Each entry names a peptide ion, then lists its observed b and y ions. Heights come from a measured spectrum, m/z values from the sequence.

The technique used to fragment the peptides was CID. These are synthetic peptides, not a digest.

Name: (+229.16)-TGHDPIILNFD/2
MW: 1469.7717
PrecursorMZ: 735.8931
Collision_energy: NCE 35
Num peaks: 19
281.113 13 y2
331.218 1 b1
369.193 4 b5^2
395.156 6 y3
425.735 20 b6^2
482.277 36 b7^2
508.240 10 y4
525.298 10 b3
538.819 30 b8^2
595.840 78 b9^2
621.324 11 y5
640.325 49 b4
669.374 100 b10^2
831.461 10 y7
850.462 24 b6
946.488 2 y8
963.546 38 b7
1076.630 25 b8
1190.673 14 b9

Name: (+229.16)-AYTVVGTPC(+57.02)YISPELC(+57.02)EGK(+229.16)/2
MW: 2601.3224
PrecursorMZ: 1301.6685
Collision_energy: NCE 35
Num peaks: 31
376.276 1 y1
433.297 10 y2
464.271 19 b2
562.340 4 y3
565.318 43 b3
664.387 64 b4
722.370 14 y4
763.455 75 b5
820.477 51 b6
835.455 19 y5
841.410 4 y12^2
920.445 4 y14^2
921.524 90 b7
964.497 4 y6
1018.577 1 b8
1061.550 74 y7
1148.582 86 y8
1151.568 4 y18^2
1178.608 6 b9
1261.666 25 y9
1341.671 11 b10
1424.729 10 y10
1454.755 22 b11
1541.787 17 b12
1584.760 4 y11
1681.813 100 y12
1767.882 3 b14
1782.860 10 y13
1839.882 33 y14
1880.967 3 b15
1938.950 14 y15

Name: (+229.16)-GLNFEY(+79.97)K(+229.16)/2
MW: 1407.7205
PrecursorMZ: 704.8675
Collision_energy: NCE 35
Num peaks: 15
287.192 43 b1
376.276 29 y1
400.276 63 b2
448.212 3 y4^2
505.233 2 y5^2
514.319 100 b3
561.775 1 y6^2
619.305 93 y2
661.387 55 b4
748.348 8 y3
790.430 100 b5
895.416 95 y4
1009.459 89 y5
1033.459 25 b6
1122.543 23 y6

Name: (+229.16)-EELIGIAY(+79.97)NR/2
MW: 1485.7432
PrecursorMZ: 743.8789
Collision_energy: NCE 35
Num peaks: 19
289.162 2 y2
358.660 3 y5^2
359.213 24 b1
443.713 1 y7^2
488.255 58 b2
532.192 15 y3
601.339 69 b3
603.229 51 y4
714.424 82 b4
716.313 18 y5
771.445 44 b5
773.334 100 y6
884.529 63 b6
886.418 47 y7
955.566 29 b7
999.502 44 y8
1128.545 11 y9
1198.596 11 b8
1312.639 15 b9